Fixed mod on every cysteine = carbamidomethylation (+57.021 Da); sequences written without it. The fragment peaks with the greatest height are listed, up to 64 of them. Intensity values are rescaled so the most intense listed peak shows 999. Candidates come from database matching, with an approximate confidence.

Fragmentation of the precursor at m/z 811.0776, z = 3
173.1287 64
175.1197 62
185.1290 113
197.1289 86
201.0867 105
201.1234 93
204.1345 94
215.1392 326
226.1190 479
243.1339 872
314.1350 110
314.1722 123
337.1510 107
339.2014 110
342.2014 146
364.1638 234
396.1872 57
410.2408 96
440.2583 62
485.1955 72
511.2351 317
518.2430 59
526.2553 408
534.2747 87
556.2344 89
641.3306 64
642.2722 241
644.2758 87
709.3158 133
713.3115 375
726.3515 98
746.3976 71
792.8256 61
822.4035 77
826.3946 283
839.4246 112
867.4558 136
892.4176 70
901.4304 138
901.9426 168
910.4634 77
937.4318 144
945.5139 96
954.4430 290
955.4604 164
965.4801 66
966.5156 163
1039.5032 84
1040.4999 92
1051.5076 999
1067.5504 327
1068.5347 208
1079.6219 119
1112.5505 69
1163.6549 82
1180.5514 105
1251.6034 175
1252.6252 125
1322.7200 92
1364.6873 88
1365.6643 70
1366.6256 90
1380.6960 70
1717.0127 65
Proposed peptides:
  LEVPTDGNAGLLAEPQIAMFCGK (prob. 99%)
Formula: C106H171N27O34S2
Precursor error: +7.7 ppm
Share of listed intensity explained: 66%
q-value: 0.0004
Source protein: Amyloid-beta precursor protein (App, P12023)
Protein's organism: Mus musculus
Precursor neutral mass: 2430.211 Da
Cleavage: one end was not made by the enzyme
Fragment ions: 185.1290: int. LA; 197.1289: int. VP; 201.0867: int. AE; 204.1345: y2; 215.1392: a2; 226.1190: int. PQ; 243.1339: b2; 314.1350: int. PTD; 314.1722: int. LAE; 339.2014: int. PQI; 342.2014: b3; 364.1638: y3; 410.2408: int. PQIA; 485.1955: int. PTDGN; 511.2351: y4; 526.2553: y9++; 556.2344: int. PTDGNA; 642.2722: y5; 713.3115: y6; 826.3946: b8; 937.4318: b10-NH3; 954.4430: b10; 1051.5076: y9; 1067.5504: b11; 1180.5514: y10; 1251.6034: y11; 1364.6873: y12; 1380.6960: b14

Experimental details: Species sampled: Mus musculus. The sample: material: brain tryptic digest; dose: 100 ng peptide injected. The peptides result from digestion with trypsin. Spectra were acquired by HCD fragmentation; the instrument was Q Exactive.